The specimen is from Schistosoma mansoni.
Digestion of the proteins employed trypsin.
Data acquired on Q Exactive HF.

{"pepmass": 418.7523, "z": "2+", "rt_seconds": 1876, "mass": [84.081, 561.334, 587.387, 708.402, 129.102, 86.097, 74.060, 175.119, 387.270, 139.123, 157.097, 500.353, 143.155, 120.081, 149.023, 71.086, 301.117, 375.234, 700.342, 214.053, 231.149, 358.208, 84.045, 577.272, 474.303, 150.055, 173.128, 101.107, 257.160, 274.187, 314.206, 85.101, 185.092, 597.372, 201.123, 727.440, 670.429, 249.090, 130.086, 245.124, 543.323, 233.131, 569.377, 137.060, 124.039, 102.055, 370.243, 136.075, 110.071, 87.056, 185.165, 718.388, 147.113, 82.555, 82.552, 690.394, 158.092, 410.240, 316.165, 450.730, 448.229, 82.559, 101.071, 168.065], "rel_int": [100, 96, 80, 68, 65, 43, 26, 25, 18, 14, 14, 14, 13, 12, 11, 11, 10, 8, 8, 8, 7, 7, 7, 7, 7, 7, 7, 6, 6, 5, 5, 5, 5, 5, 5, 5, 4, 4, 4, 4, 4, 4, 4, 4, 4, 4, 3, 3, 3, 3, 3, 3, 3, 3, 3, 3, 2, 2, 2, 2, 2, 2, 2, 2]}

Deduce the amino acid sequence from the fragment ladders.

The neutral mass of the precursor (m/z 418.7523, 2+) is 835.490 Da.

With water plus a proton (19.018) as the starting point, the y ladder from the C-terminus reads:
y1 175.119: +156.101 = R
y3 375.234: +200.115 = possibly L/I + S, or T + V
y4 474.303: +99.069 = V
y5 561.334: +87.031 = S
y6 708.402: +147.068 = F
Going from the last y ion to the whole peptide (MH+): 128.10 = K

The steps fix KFSV[200.115]R, where a mass stands for residues that they leave open.

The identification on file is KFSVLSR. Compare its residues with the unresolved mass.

The gap of 200.115 is LS, calculated 200.116.
Whole peptide: calculated 835.492 Da, measured 835.490.

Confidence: firm, 99%
What each peak is:
ion	m/z
imm. K-NH3	84.081
y5+	561.334
y6+	708.402
imm. L/I	86.097
y1+	175.119
imm. F	120.081
y3+	375.234
y3-NH3+	358.208
y4+	474.303
a1+	101.107
y2-NH3+	245.124
y5-H2O+	543.323
y6-H2O+	690.394
y1-NH3+	158.092
prec-NH3++	410.240